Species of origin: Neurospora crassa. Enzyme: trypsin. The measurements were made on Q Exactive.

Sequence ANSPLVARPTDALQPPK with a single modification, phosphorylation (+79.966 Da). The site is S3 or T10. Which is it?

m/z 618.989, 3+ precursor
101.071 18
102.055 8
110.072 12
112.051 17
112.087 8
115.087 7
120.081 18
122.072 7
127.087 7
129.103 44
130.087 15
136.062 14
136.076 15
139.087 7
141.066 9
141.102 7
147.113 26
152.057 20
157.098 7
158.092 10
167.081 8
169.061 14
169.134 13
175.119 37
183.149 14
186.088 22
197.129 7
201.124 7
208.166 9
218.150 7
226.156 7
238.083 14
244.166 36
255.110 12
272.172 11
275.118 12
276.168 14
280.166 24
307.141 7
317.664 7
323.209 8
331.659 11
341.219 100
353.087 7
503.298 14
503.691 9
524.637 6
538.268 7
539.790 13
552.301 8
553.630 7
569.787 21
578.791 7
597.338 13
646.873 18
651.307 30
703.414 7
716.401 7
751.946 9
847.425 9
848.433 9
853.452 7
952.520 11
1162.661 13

On the basis of y11^2+ at 597.338, y12^2+ at 646.873 and y14^2+ at 751.946, the site that fits is S3, not T10. Site assignment: S3 (ANS[+79.9663]PLVARPTDALQPPK).

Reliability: very strong
Marked peaks:
y1 147.113
y2 244.166
y3 341.219
y11^2+ 597.338
y12^2+ 646.873
y13^2+ 703.414
y14^2+ 751.946
b2 186.088
b3 353.087
y1-18 129.103
y1-17 130.087
y2-18 226.156
y3-18 323.209
b2-17 169.061
b3-98 255.110
a2 158.092
imm. Q 101.071
imm. R-17 112.087